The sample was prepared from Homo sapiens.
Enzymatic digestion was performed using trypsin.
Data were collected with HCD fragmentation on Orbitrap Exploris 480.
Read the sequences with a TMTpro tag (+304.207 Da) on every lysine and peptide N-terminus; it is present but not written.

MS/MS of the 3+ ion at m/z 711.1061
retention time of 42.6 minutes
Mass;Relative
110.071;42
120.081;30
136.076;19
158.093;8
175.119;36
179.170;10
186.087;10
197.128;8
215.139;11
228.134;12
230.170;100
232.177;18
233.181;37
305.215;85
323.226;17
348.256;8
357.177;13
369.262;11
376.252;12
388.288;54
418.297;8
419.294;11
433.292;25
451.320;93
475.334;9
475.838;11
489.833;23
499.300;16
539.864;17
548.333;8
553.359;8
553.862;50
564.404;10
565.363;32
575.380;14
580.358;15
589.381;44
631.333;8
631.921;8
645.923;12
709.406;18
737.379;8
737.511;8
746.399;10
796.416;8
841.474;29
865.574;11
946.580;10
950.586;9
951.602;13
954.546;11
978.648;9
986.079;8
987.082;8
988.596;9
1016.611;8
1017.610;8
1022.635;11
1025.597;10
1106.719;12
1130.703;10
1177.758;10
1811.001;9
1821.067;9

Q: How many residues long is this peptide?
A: Length: 10 residues.

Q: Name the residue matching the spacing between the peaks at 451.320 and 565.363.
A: A gap of 114.043 fits asparagine (N), residue mass 114.043.

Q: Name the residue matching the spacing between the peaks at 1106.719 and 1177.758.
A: Observed difference: 71.039. Matching residue: alanine (A). Residue mass: 71.037.

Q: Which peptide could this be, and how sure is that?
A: KQLQAIEFNK (99%)

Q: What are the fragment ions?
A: y1 (451.320), y2 (565.363), y4 (841.474), y6 (1025.597), b1 (737.511), b1++ (369.262), b2 (865.574), b2++ (433.292), b3++ (489.833), b4 (1106.719), b4++ (553.862), b5 (1177.758), b5++ (589.381), b6++ (645.923), y2-NH3 (548.333), Imm-F (120.081), intact tag (305.215)

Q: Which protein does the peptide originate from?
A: Signal recognition particle subunit SRP72 (SRP72, O76094), residues 301 to 310.

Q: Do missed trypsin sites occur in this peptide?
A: Yes; the enzyme missed 1, after K1.

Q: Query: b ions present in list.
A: b1, b2, b3, b4, b5 and b6.

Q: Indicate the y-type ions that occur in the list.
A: y1, y2, y4 and y6.